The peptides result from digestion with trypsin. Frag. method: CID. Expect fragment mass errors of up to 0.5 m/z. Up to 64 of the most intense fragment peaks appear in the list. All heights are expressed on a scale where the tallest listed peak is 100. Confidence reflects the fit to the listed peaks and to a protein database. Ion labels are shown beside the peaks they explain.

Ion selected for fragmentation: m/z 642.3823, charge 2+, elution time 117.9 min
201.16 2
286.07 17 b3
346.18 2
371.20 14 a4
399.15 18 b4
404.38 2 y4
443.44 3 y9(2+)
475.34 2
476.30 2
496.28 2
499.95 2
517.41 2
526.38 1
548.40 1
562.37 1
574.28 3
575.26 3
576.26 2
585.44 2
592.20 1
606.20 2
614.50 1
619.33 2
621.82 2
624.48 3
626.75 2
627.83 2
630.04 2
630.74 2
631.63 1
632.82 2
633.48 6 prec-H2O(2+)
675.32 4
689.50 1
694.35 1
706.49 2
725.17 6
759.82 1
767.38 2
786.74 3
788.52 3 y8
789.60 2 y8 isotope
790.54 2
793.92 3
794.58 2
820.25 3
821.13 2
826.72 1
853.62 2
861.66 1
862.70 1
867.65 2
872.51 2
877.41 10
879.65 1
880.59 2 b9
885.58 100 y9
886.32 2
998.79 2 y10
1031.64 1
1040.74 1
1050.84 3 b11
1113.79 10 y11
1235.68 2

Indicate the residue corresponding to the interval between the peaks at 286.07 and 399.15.
Here the gap is 113.08, a match for leucine or isoleucine (L/I) with its residue mass of 113.08.

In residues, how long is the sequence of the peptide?
Its length is 13 residues.

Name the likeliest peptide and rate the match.
1. AVDIPGTILGLSK (near certain, 99%)